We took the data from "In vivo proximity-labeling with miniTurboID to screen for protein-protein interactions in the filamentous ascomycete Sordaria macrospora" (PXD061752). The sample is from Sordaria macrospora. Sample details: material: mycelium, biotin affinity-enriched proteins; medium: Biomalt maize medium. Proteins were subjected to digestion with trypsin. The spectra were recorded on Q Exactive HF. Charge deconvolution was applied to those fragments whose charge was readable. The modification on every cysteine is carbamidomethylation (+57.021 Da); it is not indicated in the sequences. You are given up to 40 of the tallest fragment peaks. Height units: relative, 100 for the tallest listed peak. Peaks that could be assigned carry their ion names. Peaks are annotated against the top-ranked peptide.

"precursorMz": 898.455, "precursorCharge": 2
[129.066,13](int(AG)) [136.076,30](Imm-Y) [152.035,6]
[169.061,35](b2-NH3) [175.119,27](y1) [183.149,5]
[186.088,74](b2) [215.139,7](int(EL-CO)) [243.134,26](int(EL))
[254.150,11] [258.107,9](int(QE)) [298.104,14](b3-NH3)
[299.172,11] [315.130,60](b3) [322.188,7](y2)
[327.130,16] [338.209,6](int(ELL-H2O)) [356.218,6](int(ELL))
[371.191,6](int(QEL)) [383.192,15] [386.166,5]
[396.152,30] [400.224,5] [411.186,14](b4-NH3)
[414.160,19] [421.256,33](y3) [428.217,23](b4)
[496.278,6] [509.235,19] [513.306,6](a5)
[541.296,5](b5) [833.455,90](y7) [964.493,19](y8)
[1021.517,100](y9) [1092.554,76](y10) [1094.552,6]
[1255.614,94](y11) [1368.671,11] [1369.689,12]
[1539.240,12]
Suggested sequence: GQELLYAGMPISDVFR (confident, 99%)
Modified residues: none
Calculated mass: 1794.8975 Da
Intensity explained: 80%
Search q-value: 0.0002
Measured neutral mass: 1794.895 Da